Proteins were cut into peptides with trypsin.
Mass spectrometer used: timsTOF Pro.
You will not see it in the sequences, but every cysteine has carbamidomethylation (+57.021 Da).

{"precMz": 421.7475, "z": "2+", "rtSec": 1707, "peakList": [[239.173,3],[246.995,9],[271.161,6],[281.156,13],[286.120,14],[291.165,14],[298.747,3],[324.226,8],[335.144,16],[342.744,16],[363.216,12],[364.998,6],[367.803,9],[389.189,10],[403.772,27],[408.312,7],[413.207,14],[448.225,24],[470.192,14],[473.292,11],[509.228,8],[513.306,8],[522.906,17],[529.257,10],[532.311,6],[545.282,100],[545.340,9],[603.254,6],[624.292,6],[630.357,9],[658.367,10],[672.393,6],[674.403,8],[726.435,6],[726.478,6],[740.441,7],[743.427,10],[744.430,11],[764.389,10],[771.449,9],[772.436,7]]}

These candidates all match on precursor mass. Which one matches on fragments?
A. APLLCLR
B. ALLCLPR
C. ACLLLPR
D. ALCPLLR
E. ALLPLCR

Candidate E.

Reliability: 0.98
Annotated peaks: y2 (335.144); y3 (448.225); y4 (545.282); y5 (658.367); y6 (771.449); LLP internal (324.226)